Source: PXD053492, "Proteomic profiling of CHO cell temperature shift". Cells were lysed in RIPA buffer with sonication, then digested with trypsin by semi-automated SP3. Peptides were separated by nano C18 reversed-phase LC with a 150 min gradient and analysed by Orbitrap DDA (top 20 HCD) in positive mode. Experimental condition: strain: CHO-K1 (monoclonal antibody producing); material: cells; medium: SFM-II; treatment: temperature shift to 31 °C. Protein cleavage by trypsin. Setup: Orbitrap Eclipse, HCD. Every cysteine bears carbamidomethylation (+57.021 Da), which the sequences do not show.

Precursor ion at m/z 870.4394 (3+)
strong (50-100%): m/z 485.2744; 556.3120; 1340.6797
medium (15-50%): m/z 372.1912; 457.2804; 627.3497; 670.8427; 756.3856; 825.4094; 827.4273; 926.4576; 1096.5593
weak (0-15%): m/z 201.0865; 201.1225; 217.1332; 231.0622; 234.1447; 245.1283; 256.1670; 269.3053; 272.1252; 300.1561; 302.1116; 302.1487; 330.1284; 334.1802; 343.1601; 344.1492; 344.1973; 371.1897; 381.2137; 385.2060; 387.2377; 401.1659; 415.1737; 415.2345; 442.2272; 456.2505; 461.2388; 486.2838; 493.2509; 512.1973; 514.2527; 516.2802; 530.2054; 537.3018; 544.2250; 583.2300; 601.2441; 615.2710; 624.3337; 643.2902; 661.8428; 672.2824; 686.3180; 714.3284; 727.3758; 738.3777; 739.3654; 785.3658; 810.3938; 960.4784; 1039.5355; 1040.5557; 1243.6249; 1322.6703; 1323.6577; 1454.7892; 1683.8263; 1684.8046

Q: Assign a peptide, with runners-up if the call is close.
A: [Gln->pyro-Glu]-QFLLAAEAVDDIPFGITSNSGVFSK
Confidence: very high, 99%

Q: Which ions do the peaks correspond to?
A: 1340.6797 y13, 485.2744 b4, 556.3120 b5, 926.4576 y9, 670.8427 y13++, 372.1912 b3, 1096.5593 y11, 627.3497 b6, 825.4094 y8, 756.3856 b7, 827.4273 b8, 457.2804 a4, 1243.6249 y12, 381.2137 y3, 217.1332 int. PF-CO, 302.1487 int. PFG, 401.1659 int. AVDD, 272.1252 int. AAE, 1039.5355 y10, 234.1447 y2, 330.1284 int. VDD, 624.3337 y6, 738.3777 y7, 343.1601 int. AAEA, 537.3018 y5, 201.0865 int. AE, 344.1973 a3, 1683.8263 y16, 1322.6703 y13-H2O, 245.1283 int. PF, 415.2345 int. IPFG, 1323.6577 y13-NH3, 661.8428 y13-H2O++, 385.2060 int. LAAE, 739.3654 b7-NH3, 810.3938 b8-NH3, 516.2802 int. PFGIT, 371.1897 int. AEAV, 256.1670 int. LAA, 300.1561 int. EAV, 231.0622 int. DD

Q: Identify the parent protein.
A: Protein disulfide-isomerase (P4HB, Q8R4U2), residues 173 to 197 (shared; other genes: 2).

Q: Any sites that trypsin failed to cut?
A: The peptide contains none.

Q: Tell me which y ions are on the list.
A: y2, y3, y5, y6, y7, y8, y9, y10, y11, y12, y13 and y16.